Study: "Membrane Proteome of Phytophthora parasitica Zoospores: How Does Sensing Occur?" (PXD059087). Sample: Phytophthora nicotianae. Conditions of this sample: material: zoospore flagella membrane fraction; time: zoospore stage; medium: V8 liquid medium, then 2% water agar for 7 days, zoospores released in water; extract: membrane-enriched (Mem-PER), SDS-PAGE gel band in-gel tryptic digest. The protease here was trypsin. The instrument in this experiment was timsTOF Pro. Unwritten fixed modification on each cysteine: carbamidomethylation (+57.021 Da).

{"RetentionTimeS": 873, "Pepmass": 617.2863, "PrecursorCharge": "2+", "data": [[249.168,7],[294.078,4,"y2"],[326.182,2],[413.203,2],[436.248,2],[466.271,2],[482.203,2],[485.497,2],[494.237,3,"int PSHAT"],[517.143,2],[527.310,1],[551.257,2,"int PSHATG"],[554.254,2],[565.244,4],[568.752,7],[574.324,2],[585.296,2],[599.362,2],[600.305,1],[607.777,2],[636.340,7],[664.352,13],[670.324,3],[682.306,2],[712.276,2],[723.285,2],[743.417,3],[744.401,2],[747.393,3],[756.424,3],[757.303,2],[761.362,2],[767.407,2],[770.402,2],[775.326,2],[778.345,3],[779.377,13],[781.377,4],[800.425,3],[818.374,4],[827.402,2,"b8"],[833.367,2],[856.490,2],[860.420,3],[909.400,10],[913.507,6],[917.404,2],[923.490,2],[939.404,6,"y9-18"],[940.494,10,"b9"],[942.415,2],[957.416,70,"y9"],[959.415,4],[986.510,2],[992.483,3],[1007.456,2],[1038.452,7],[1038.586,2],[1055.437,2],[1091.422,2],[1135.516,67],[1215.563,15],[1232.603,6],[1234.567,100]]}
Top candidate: YIPSHATGIDC [85%]; or something unlisted [15%]
PTMs: only the fixed ones | Elemental formula: C53H80N14O18S | Theoretical neutral mass: 1232.5496 Da | Share of listed intensity explained: 21% | Bond coverage: 3 of 10 | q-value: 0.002 | Observed mass: 1232.558 Da | Order taken from the database: Y1-I2, P3-G8, D10-C11